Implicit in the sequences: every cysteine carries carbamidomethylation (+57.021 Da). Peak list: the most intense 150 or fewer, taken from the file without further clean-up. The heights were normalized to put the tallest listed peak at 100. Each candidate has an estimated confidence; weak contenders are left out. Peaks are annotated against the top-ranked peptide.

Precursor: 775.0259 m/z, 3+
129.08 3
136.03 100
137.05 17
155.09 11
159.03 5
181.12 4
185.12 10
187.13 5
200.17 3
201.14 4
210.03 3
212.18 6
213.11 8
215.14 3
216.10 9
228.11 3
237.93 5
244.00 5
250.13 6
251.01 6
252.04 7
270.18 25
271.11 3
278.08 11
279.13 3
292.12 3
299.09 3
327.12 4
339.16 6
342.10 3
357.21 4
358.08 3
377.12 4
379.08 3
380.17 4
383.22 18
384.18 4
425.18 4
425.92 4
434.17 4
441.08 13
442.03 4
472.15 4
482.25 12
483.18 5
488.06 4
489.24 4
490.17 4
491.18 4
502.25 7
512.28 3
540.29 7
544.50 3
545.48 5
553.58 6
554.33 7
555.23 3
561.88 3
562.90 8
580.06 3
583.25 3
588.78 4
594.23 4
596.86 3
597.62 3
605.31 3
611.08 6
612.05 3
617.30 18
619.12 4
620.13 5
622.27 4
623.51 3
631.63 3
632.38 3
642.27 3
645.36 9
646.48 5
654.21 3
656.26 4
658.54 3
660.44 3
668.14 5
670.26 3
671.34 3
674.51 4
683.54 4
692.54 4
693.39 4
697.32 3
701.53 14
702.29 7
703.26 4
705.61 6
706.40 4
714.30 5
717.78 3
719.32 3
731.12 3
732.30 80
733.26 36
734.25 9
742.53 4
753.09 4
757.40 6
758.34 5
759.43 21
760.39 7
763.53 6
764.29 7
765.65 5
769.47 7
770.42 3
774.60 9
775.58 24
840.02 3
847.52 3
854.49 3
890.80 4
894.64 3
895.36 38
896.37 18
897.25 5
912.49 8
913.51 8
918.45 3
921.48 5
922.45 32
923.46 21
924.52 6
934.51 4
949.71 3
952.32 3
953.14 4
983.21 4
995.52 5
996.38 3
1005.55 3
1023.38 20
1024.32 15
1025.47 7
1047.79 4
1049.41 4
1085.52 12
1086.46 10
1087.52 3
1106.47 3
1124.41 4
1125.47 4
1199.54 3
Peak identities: 136.03 = imm Y, 732.30 = b6, 895.36 = b7, 733.26 = b6 isotope, 922.45 = y7, 270.18 = y2, 759.43 = y6, 923.46 = y7 isotope, 1023.38 = b8, 617.30 = b5, 383.22 = y3, 896.37 = b7 isotope, 1024.32 = b8 isotope, 701.53 = b11++, 1085.52 = y8, 482.25 = y4, 155.09 = y1, 645.36 = y5, 562.90 = b9++, 912.49 = b14-H2O++, 502.25 = b4, 760.39 = y6 isotope, 339.16 = b3, 483.18 = y4 isotope, 646.48 = y5 isotope, 1124.41 = b9, 1125.47 = b9 isotope, 384.18 = y3 isotope, 1199.54 = y9
Hits:
- R[+10.0083]ATYDDYQTNYYNYVIDK[+8.0142]: 0.99
Modifications: a heavy SILAC label on R1 and a heavy SILAC label on K18
Mass error: -0.0 ppm
Share of listed intensity explained: 49%
Backbone bonds with an ion: 15 of 17
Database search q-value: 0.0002
From protein: Glucose-signaling factor 2 (GSF2, Q04697)
Residues: 253-270
Species: Saccharomyces cerevisiae
Observed mass: 2322.056 Da
Order taken from the database: R1-T3

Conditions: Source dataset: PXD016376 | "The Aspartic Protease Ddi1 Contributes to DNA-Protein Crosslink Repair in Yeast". Sample from Saccharomyces cerevisiae. The digest was prepared with trypsin. Acquisition: HCD on Orbitrap Fusion. Low-resolution MS/MS; allow 0.5 m/z on fragment masses.